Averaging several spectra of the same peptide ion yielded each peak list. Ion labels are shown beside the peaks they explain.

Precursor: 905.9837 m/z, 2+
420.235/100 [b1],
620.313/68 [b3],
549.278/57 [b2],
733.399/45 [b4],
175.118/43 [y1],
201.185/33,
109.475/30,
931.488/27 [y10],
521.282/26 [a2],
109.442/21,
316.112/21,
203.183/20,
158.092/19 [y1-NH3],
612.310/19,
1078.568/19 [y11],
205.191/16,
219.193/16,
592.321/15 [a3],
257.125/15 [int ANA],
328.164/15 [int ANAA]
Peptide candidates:
1. (itraq8)-DEALFSANAAALASR 90%
Modified residues: an iTRAQ 8-plex tag on the N-terminus
Monoisotopic mass: 1809.9528 Da
Matched intensity: 72%
Protein match: 5-methyltetrahydropteroyltriglutamate--homocysteine methyltransferase 1 (MS1, O50008)
Position in protein: 373-387
Taxon: Arabidopsis thaliana

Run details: The sample comes from Arabidopsis thaliana. Spectra were acquired by HCD fragmentation.